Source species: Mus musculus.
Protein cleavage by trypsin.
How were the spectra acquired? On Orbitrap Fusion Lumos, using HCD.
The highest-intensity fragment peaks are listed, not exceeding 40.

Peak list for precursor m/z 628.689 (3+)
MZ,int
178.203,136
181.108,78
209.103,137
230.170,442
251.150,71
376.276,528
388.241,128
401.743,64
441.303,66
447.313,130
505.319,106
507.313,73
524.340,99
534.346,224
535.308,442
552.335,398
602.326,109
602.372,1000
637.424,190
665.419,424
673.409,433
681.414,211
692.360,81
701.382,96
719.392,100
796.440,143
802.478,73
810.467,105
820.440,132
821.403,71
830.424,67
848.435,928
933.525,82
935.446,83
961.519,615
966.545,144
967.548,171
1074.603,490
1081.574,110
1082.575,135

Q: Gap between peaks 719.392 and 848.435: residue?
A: The match is glutamate (E): gap 129.043, residue mass 129.043.

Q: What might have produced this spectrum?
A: (tmt)-SAFPSEILHAPEK(tmt)
Probability: 90%

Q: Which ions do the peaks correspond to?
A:
int HA-CO 181.108
int HA 209.103
tag ion 230.170
int LH 251.150
y1 376.276
b2 388.241
y2 505.319
a3 507.313
b3 535.308
y3 602.372
y4 673.409
b5-H2O 701.382
b5 719.392
y5 810.467
a6 820.440
b6-H2O 830.424
b6 848.435
a7 933.525
b7 961.519
b8 1074.603

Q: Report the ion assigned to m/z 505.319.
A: The ion y2 accounts for m/z 505.319: the last 2 residues (EK), charge 1+.